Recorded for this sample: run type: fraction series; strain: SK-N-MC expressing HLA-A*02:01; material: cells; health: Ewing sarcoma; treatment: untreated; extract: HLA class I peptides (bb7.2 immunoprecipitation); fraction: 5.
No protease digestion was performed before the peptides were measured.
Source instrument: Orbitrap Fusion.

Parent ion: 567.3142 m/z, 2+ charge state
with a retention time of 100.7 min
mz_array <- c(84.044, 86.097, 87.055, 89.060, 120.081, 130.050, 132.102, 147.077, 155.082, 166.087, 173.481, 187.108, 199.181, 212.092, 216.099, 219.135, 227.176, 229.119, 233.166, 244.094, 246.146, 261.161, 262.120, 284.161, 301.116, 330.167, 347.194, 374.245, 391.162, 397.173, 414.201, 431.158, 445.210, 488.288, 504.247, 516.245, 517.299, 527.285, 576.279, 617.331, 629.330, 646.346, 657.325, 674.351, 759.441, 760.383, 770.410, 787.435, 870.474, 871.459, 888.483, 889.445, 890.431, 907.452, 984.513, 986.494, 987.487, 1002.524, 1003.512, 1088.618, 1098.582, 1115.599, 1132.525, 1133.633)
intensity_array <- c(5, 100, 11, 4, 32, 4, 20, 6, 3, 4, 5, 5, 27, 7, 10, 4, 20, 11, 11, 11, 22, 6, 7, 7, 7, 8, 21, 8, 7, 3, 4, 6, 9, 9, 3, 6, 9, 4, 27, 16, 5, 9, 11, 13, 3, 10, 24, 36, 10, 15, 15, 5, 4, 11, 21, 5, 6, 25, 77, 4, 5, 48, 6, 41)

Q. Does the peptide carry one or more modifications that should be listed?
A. No.

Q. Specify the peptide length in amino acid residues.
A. It contains 10 residues.

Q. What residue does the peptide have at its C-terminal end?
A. The residue is leucine or isoleucine (L/I).

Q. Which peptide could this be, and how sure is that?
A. LLFNEGLTNL, confident

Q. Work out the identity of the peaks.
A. 132.10 y1+ | 246.15 y2+ | 347.19 y3+ | 517.30 y5+ | 646.35 y6+ | 760.38 y7+ | 907.45 y8+ | 227.18 b2+ | 374.25 b3+ | 488.29 b4+ | 617.33 b5+ | 674.35 b6+ | 787.44 b7+ | 888.48 b8+ | 1002.52 b9+ | 229.12 y2-NH3+ | 330.17 y3-NH3+ | 889.45 y8-H2O+ | 890.43 y8-NH3+ | 1003.51 y9-NH3+ | 657.33 b6-NH3+ | 770.41 b7-NH3+ | 870.47 b8-H2O+ | 871.46 b8-NH3+ | 984.51 b9-H2O+ | 199.18 a2+ | 759.44 a7+ | 216.10 int TN | 233.17 int LF-CO | 244.09 int NE | 261.16 int LF | 262.12 int FN | 301.12 int NEG | 391.16 int FNE | 414.20 int NEGL | 504.25 int LFNE | 84.04 Imm-E-H2O | 86.10 Imm-L/I | 87.06 Imm-N | 120.08 Imm-F